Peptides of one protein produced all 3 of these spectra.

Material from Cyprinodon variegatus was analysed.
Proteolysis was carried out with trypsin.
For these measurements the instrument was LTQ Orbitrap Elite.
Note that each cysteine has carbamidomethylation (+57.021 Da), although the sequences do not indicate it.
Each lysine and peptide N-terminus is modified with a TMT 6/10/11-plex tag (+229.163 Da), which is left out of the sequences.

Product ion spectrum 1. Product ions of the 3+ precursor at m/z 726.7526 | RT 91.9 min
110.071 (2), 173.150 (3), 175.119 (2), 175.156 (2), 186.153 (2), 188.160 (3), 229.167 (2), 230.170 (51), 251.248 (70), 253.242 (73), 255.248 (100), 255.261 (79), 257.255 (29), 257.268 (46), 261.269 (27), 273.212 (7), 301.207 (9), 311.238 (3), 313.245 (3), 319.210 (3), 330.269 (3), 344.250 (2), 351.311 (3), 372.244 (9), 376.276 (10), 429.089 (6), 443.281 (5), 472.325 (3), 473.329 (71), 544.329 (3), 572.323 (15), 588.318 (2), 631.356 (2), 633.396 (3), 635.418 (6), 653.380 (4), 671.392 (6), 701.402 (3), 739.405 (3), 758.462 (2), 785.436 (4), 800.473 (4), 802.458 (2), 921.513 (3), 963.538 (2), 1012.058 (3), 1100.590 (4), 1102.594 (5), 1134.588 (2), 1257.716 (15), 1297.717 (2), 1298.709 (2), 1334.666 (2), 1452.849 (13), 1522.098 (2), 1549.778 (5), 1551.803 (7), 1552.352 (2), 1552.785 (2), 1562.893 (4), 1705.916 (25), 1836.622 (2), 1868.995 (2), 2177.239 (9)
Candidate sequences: {"AAAEVNKDYGLDPK": 0.99}
Annotated peaks:
- cleaved tag, 230.170
- a1, 273.212
- b1, 301.207
- a2, 344.250
- b2, 372.244
- y1, 376.276
- b3, 443.281
- y2, 473.329
- a4, 544.329
- b4, 572.323
- b5-H2O, 653.380
- b5, 671.392
- b10²⁺, 739.405
- y5, 758.462
- b6, 785.436
- b8, 1257.716
- b12, 1705.916

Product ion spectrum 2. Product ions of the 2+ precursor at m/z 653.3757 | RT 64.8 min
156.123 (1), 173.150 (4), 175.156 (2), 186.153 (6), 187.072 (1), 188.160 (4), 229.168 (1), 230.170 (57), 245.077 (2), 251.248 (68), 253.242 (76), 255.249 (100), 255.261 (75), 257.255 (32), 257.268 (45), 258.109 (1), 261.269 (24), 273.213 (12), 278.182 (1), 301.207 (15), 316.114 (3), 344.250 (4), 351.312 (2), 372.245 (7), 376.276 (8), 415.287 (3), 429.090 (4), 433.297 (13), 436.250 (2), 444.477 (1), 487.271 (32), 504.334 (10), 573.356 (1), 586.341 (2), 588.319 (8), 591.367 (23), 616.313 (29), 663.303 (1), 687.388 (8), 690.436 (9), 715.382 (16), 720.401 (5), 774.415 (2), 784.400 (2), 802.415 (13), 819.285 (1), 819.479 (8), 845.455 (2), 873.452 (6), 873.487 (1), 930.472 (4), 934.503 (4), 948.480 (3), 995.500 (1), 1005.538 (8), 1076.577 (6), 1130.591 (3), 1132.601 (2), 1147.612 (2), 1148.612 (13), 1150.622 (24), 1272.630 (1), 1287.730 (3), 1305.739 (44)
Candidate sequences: {"AADEVSAGK": 0.99}
Annotated peaks:
- cleaved tag, 230.170
- a1, 273.213
- b1, 301.207
- internal ADE, 316.114
- a2, 344.250
- b2, 372.245
- y1, 376.276
- y2-H2O, 415.287
- y2, 433.297
- b3, 487.271
- y3, 504.334
- y4-H2O, 573.356
- a4, 588.319
- y4, 591.367
- b4, 616.313
- a5, 687.388
- y5, 690.436
- b5, 715.382
- a6, 774.415
- b6-H2O, 784.400
- b6, 802.415
- y6, 819.479
- a7, 845.455
- b7, 873.452
- b8, 930.472
- y7, 934.503
- y8, 1005.538
- parent, 1305.739

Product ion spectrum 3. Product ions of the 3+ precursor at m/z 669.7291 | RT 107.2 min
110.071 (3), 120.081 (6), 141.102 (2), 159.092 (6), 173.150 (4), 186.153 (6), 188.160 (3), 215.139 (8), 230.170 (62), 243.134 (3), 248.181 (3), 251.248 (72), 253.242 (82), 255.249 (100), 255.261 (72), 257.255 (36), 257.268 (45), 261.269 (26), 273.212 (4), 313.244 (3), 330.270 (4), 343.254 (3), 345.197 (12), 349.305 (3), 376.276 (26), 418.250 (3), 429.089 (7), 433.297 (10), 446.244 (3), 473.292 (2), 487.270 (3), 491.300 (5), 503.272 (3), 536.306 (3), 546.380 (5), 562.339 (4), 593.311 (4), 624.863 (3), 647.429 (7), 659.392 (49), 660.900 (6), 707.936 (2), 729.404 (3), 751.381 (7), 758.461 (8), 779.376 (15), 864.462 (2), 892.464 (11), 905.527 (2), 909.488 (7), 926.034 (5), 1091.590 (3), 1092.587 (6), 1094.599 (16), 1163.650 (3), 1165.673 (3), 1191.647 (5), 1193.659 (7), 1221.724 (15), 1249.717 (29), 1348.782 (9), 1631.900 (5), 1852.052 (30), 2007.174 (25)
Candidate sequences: {"DTFGELKVPADK": 0.99}
Annotated peaks:
- imm F, 120.081
- cleaved tag, 230.170
- b1, 345.197
- y1, 376.276
- a2, 418.250
- b2, 446.244
- y2-H2O, 473.292
- y2, 491.300
- y3, 562.339
- b3, 593.311
- y4, 659.392
- y9²⁺, 707.936
- a5, 751.381
- y5, 758.461
- b5, 779.376
- a6, 864.462
- b6, 892.464
- a7, 1221.724
- b7, 1249.717
- b8, 1348.782
- b11, 1631.900
- parent, 2007.174

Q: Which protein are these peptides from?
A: Fumarate lyase N-terminal domain-containing protein (A0A3Q2G996).

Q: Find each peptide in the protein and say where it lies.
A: DTFGELKVPADK (44-55), AAAEVNKDYGLDPK (91-104), AADEVSAGK (112-120).

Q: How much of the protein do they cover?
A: They account for 35 of the protein's 137 residues (26%).